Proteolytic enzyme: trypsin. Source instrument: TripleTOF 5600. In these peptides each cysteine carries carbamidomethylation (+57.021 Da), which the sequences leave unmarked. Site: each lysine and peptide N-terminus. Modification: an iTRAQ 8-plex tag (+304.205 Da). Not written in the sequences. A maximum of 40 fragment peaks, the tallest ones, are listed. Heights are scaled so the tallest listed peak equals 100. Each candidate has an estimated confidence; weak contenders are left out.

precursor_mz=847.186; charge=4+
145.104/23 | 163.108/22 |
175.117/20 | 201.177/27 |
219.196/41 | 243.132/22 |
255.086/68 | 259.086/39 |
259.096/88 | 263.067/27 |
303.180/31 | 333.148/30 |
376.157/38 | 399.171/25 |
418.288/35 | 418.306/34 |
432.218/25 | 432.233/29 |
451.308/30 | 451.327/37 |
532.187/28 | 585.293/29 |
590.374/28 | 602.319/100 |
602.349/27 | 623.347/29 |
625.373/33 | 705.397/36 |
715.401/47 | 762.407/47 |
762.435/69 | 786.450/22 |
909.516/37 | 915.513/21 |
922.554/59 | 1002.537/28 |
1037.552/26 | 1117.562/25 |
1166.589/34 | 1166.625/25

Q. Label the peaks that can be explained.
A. y1 = 175.117, y2 = 303.180, y3 = 432.218, y5 = 602.319, y6 = 715.401, y7 = 786.450, y9 = 1002.537, y10 = 1117.562, b1 = 418.288, b3 = 590.374, b4 = 705.397, b5 = 762.435, b6 = 909.516, b7 = 1037.552, b8 = 1166.589, y5-NH3 = 585.293

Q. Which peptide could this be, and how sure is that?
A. LATDGFQEAIDM(ox)LESLTLDSEAIGLEQR, probability 0.99

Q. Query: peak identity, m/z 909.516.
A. The signal at m/z 909.516 corresponds to b6, namely the first 6 residues (LATDGF), charge 1+.